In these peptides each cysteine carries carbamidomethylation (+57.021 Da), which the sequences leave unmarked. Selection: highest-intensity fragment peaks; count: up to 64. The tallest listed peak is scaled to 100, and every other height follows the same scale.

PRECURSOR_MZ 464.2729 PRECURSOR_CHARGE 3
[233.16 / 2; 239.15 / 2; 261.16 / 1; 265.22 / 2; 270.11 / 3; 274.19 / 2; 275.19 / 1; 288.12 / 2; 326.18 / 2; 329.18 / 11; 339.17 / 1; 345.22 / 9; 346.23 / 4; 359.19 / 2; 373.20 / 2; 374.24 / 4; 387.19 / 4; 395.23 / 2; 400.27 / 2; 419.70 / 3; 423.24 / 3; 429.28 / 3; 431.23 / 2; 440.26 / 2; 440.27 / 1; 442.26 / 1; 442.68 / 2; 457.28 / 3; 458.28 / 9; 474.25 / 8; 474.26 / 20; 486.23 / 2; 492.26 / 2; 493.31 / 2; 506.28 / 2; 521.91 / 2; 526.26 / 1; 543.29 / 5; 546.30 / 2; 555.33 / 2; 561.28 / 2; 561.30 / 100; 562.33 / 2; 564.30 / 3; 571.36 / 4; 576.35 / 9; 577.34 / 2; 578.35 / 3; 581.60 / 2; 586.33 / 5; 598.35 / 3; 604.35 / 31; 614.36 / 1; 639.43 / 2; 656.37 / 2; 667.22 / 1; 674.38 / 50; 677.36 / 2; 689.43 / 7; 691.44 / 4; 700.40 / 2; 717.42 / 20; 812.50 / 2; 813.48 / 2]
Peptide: KSQLFLISEAVR (prob. 0.99)
Theoretical neutral mass: 1389.7980 Da | Intensity explained: 74% | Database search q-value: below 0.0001 | Protein match: L-aspartate oxidase (SAMN05444388_11231, A0A1M5TTA7) | Location: 245-256 | Species: Flavobacterium johnsoniae | Neutral mass: 1389.797 Da | Stretches of unproven order: K1-L4, V11-R12
Fragment assignments: 274.19 (y2); 345.22 (y3); 474.26 (y4); 561.30 (y5); 674.38 (y6); 457.28 (b4); 604.35 (b5); 717.42 (b6); 543.29 (y5-18); 656.37 (y6-18); 329.18 (y6-17^2); 326.18 (b3-18); 440.26 (b4-17); 586.33 (b5-18); 700.40 (b6-17); 812.50 (b7-18); 813.48 (b7-17); 576.35 (a5); 689.43 (a6); 261.16 (int LF); 270.11 (int SEA-18); 288.12 (int SEA); 374.24 (int LFL)

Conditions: This sample is of Flavobacterium johnsoniae origin. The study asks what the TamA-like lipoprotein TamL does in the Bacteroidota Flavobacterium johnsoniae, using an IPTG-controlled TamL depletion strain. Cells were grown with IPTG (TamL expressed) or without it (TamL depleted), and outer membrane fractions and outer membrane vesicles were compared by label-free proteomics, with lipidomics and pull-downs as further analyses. Sample details: medium: CYE medium. Proteins were proteolysed with trypsin. Recorded on timsTOF Pro.